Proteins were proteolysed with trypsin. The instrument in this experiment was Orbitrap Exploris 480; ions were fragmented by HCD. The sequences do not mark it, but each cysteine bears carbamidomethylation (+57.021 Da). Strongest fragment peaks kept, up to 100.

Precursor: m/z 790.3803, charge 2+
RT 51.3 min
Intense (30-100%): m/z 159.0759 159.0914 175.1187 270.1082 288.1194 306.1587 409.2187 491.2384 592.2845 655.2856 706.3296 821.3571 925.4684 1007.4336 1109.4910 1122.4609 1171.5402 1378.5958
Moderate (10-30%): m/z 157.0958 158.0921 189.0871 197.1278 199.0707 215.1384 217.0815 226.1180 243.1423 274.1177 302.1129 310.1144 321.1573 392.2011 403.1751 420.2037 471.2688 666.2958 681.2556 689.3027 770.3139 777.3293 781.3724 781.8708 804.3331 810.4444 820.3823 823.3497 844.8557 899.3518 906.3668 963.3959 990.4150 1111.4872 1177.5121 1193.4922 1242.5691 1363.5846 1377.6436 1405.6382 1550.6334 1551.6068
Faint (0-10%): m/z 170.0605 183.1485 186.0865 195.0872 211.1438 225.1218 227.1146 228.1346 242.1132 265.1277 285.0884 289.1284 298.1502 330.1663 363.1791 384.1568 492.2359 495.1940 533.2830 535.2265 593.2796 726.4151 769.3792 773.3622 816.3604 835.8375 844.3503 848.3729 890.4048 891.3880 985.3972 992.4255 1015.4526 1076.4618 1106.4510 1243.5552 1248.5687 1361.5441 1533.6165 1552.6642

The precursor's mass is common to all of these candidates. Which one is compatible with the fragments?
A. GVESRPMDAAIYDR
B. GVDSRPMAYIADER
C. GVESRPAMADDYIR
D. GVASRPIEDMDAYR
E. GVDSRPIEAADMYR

It is D, GVASRPIEDMDAYR.

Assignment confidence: 99%
Interpreted peaks:
175.1187,y1+
409.2187,y3+
1171.5402,b11+
1109.4910,y9+
925.4684,b9+
655.2856,y5+
157.0958,b2+
471.2688,b5+
321.1573,y2-NH3+
1242.5691,b12+
1377.6436,a13+
781.8708,precursor-NH3++
158.0921,y1-NH3+
781.3724,precursor-H2O++
899.3518,y7+
770.3139,y6+
1405.6382,b13+
810.4444,b8+
228.1346,b3+
1248.5687,y10-NH3+